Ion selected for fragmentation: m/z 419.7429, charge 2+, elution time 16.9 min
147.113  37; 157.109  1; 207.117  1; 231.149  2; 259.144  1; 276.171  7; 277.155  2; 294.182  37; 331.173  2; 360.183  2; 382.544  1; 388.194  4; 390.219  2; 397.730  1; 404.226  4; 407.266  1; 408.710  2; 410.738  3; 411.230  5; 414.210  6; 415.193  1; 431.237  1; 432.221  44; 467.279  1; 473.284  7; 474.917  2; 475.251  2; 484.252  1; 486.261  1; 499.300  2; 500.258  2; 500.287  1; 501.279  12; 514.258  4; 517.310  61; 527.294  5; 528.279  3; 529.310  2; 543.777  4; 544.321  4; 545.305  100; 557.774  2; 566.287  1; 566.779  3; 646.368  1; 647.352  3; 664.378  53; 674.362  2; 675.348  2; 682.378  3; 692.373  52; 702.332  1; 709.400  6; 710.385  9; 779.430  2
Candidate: RSSTIFK 0.99
PTMs: none
Error: +0.5 ppm
Intensity explained: 82%
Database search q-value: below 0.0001
Protein: Nuclear factor of activated T-cells 5 (NFAT5, O94916)
Position in protein: 617-623
Protein's organism: Homo sapiens
Order not fixed by the main ion series: none
Explained peaks: 147.113 = y1; 276.171 = y2-H2O; 277.155 = y2-NH3; 294.182 = y2; 331.173 = b3; 404.226 = a4; 407.266 = y3; 410.738 = prec-H2O^2; 411.230 = prec-NH3^2; 414.210 = b4-H2O; 415.193 = b4-NH3; 432.221 = b4; 517.310 = a5; 527.294 = b5-H2O; 528.279 = b5-NH3; 545.305 = b5; 664.378 = a6; 674.362 = b6-H2O; 675.348 = b6-NH3; 682.378 = y6; 692.373 = b6

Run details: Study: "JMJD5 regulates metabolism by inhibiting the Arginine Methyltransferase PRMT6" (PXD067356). The study's record names Homo sapiens and Mus musculus. The sample: genotype: JMJD5 catalytically dead mutant. Proteins were subjected to digestion with trypsin. The spectra come from Orbitrap Fusion Lumos, and fragmentation was by HCD.